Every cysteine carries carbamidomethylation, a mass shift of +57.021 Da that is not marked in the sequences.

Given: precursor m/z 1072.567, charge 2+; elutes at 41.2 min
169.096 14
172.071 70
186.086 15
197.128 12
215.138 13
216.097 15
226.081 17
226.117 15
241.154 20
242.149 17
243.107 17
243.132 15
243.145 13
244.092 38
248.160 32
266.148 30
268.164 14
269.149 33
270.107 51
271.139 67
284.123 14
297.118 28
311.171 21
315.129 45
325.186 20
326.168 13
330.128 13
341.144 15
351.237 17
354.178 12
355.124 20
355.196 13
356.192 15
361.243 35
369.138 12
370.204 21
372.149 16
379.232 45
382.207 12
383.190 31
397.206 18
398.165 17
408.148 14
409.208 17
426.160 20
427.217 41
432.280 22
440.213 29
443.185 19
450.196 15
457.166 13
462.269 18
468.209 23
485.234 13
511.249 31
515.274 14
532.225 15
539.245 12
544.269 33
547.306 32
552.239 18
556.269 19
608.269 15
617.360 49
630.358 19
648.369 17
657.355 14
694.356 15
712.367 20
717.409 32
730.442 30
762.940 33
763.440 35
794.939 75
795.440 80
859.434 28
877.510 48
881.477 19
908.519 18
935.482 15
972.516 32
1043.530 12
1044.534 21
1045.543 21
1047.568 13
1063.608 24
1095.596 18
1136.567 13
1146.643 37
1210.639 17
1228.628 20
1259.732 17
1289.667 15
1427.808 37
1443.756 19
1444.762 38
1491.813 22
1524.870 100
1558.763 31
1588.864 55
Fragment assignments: {"248.160": "y2 +TK", "361.243": "y3 +L", "617.360": "y6 +GAQ", "730.442": "y7 +I", "877.510": "y8 +F", "1063.608": "y10 +SV", "1210.639": "y11 +M[Oxidation]", "1491.813": "y14 +PAI", "1588.864": "y15 +P", "794.939": "y15²⁺", "242.149": "b3 +LGA", "356.192": "b4 +N", "485.234": "b5 +E", "556.269": "b6 +A", "1146.643": "y11-CH4SO", "1259.732": "y12-CH4SO", "1524.870": "y15-CH4SO", "762.940": "y15-CH4SO²⁺", "468.209": "b5-NH3", "539.245": "b6-NH3", "763.440": "y15-CH4SO²⁺ 13C", "795.440": "y15²⁺ 13C"}
What it could be:
#1 LGANEAPPAIM[Oxidation]SVFIGAQLTK: 99%
PTMs: oxidation on M11
Elemental formula: C96H158N24O29S
Monoisotopic mass: 2143.1347 Da
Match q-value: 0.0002
Residues whose order the peaks leave open: L1-A3, P8-I10, S12-V13, G16-Q18, T20-K21
Looks chimeric with: GNVVTNPGDLMYYGIDATIK/2 at m/z 1071.03, with b2 172.071, b3 271.139, b4 370.204, y4 432.280, y5 547.306, y7 717.409, y9 1043.530

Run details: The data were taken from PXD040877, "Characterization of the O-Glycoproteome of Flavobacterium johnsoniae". The sample comes from Flavobacterium johnsoniae UW101. Experimental condition: strain: UW101; material: soluble fraction; extract: SDS-PAGE gel bands, trypsin digest. Digestion: trypsin. Data were collected on Orbitrap Fusion Lumos.